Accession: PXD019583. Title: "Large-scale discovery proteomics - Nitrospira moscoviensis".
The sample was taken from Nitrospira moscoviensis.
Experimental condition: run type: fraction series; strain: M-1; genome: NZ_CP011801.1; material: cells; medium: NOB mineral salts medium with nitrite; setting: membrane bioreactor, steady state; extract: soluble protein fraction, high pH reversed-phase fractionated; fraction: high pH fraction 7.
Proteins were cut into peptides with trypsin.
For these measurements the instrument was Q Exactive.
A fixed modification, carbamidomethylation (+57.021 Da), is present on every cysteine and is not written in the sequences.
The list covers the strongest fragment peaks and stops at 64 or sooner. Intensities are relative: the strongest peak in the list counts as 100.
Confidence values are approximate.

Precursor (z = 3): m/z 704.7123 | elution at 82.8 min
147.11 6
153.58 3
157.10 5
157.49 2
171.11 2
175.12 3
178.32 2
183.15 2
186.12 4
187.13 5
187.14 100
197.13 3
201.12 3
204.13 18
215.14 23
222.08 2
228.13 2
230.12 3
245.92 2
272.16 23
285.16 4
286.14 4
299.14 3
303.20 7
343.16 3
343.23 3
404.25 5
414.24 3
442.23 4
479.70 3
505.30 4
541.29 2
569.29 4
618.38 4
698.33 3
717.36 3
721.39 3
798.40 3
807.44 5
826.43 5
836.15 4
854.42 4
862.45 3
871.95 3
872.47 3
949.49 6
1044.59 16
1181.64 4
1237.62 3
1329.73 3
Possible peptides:
1) TLGVEGVQFHPESILTTVGK | secure, 99%
PTMs: none; Intensity explained: 74%; Backbone bonds with an ion: 10 of 19; Species: Nitrospira moscoviensis; Order not fixed by the main ion series: T1-L2, V4-F9, P11-I14
Fragment ions:
147.11  y1+
157.10  internal-GV
171.11  internal-LG
186.12  y2-H2O+
187.14  a2+
197.13  b2-H2O+
201.12  internal-SI
204.13  y2+
215.14  b2+
228.13  internal-VQ
272.16  b3+
285.16  internal-GVQ
286.14  internal-GVE
303.20  y3+
343.16  internal-GVEG
404.25  y4+
505.30  y5+
618.38  y6+
862.45  y16-H2O++
949.49  y18++
1044.59  y10+
1181.64  y11+